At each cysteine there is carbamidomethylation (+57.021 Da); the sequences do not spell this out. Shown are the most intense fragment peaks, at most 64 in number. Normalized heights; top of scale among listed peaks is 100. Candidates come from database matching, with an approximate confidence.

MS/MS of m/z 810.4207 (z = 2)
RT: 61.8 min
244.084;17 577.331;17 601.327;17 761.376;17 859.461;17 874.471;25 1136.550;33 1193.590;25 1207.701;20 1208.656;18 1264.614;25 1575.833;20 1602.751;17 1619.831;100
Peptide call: LLEAGDFICQALNR, 0.90
Formula: C70H114N20O22S
Precursor error: +8.1 ppm
Bonds covered: 5 of 13
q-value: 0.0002
Observed mass: 1618.827 Da
Fragment ions:
244.084;17 [?] 577.331;17 [?] 601.327;17 [?] 761.376;17 [y6] 859.461;17 [b8] 874.471;25 [y7] 1136.550;33 [y9] 1193.590;25 [y10] 1207.701;20 [?] 1208.656;18 [?] 1264.614;25 [y11] 1575.833;20 [?] 1602.751;17 [?] 1619.831;100 [parent]

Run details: Taxon: Mus musculus. Conditions of this sample: material: kidney. Protease for the digest: trypsin. The spectra were recorded on TripleTOF 5600.